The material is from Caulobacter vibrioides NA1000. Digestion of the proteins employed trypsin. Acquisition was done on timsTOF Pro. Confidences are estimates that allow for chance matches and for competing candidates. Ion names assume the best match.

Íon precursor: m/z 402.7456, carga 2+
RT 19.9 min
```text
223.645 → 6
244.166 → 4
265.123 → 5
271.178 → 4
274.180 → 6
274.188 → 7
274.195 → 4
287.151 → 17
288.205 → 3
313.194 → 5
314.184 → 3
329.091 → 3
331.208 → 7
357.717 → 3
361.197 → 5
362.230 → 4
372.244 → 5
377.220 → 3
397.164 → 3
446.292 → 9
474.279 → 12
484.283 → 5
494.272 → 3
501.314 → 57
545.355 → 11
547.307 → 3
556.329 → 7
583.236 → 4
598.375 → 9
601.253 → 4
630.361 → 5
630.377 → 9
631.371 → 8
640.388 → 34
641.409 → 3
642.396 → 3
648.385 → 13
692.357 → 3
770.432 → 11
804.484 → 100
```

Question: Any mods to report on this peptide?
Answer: No, there is none to report.

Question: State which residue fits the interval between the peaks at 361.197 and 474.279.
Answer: With a residue mass of 113.084, leucine or isoleucine (L/I) matches the gap of 113.082.

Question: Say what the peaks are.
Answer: b2-NH3 at 287.151, y3-NH3 at 314.184, y3 at 331.208, b3 at 361.197, b4 at 474.279, y5-NH3 at 484.283, y5 at 501.314, b5-NH3 at 556.329, b6 at 630.377, y6-NH3 at 640.388, parent at 804.484

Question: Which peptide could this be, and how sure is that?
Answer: FRGIVGR
Estimated confidence: very high

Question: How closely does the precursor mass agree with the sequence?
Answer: From the calculated m/z, 402.7456, an error of +0.1 ppm follows.

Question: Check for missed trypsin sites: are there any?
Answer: 1 altogether: after R2.

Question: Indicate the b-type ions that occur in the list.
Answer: b3, b4 and b6.